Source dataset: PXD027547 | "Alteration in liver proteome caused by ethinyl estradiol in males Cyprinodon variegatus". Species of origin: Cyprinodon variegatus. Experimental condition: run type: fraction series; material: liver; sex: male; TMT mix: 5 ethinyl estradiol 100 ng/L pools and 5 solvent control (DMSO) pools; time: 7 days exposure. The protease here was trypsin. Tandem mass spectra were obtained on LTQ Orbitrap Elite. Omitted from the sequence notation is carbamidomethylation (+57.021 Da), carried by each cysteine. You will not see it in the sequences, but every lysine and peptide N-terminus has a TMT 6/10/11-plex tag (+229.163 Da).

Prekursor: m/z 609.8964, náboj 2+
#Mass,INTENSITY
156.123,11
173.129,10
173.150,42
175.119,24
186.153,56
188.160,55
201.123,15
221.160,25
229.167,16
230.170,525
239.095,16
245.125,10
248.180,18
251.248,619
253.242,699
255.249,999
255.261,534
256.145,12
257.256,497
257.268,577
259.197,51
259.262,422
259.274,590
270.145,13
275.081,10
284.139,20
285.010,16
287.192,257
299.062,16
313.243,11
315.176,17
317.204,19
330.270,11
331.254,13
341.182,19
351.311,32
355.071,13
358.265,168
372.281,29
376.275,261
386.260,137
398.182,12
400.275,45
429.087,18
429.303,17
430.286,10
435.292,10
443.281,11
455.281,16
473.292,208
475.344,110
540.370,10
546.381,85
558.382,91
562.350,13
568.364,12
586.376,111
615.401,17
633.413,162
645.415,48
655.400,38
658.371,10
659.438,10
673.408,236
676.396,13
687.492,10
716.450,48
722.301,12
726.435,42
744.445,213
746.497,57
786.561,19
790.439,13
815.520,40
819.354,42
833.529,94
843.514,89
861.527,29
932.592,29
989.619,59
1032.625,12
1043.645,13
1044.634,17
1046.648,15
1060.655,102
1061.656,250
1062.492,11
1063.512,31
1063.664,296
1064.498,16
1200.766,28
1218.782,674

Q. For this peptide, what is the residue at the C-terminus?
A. That is lysine (K).

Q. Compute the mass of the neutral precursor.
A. Neutral mass: 1217.778 Da; formula: (m/z − 1.00728) × 2.

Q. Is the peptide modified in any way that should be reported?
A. None to report.

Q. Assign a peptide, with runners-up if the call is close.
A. GVSLSAVK, probability 0.99

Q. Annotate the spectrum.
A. [(230.170, "whole tag"), (259.197, "a1"), (287.192, "b1"), (358.265, "a2"), (376.275, "y1"), (386.260, "b2"), (455.281, "b3-H2O"), (473.292, "b3"), (475.344, "y2"), (546.381, "y3"), (558.382, "a4"), (568.364, "b4-H2O"), (586.376, "b4"), (615.401, "y4-H2O"), (633.413, "y4"), (645.415, "a5"), (655.400, "b5-H2O"), (673.408, "b5"), (716.450, "a6"), (726.435, "b6-H2O"), (744.445, "b6"), (746.497, "y5"), (815.520, "y6-H2O"), (833.529, "y6"), (843.514, "b7"), (932.592, "y7"), (1218.782, "precursor")]

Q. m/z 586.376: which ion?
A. It is b4 at m/z 586.376: the first 4 residues (GVSL), charge 1+.

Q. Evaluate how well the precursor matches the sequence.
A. Theory gives m/z 609.8947; the error is then +2.7 ppm.